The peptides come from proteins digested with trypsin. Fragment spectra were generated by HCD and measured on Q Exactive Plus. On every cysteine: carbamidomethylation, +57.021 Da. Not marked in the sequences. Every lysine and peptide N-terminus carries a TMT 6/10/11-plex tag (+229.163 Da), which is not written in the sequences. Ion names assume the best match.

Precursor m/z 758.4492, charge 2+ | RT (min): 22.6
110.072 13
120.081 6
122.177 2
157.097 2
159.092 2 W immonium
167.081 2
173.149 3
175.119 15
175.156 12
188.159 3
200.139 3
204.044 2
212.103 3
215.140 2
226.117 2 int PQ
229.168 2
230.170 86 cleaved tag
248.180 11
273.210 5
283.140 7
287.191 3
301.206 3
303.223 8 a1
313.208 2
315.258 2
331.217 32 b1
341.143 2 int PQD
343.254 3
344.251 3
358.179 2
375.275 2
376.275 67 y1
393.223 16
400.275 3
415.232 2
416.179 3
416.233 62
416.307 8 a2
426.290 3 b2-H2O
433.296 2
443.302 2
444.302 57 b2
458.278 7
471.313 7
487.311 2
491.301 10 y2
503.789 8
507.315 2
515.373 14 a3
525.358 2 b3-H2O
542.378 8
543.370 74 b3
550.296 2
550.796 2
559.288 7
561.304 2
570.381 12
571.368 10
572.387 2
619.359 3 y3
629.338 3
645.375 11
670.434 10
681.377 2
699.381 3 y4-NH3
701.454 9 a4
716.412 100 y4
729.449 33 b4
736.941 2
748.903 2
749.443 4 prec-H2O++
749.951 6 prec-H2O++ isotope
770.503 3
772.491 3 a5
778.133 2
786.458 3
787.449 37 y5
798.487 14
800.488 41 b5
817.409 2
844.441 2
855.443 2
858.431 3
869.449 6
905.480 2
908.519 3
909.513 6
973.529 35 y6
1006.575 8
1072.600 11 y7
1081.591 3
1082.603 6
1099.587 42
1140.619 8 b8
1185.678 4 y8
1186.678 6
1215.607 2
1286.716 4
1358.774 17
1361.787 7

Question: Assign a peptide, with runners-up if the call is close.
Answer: TLVWAPQDK - confident, 99%
Likely co-fragmented peptide: ADPPAQVVDAFR (2+), giving 175.119 -> y1; 393.223 -> y3; 416.233 -> b2; 681.377 -> b5; 905.480 -> y8; 1099.587 -> y10